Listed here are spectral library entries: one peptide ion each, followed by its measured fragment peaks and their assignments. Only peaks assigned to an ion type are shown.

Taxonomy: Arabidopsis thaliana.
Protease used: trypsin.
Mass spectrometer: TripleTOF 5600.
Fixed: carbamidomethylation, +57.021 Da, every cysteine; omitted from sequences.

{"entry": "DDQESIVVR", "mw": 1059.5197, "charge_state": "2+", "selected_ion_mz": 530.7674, "msms": [[175.1199, 18, "y1"], [231.0625, 20, "b2"], [257.1628, 17, "y2-NH3"], [258.1098, 8, "internal-QE"], [274.1870, 21, "y2"], [300.1931, 8, "internal-SIV"], [359.1208, 17, "b3"], [373.2598, 48, "y3"], [486.3418, 25, "y4"], [488.1678, 8, "b4"], [555.3593, 3, "y5-H2O"], [573.3727, 100, "y5"], [575.1961, 4, "b5"], [670.2780, 2, "b6-H2O"], [684.4074, 11, "y6-H2O"], [702.4174, 81, "y6"], [812.4664, 11, "y7-H2O"], [813.4416, 28, "y7-NH3"], [830.4684, 32, "y7"]]}
Assignment confidence: 99%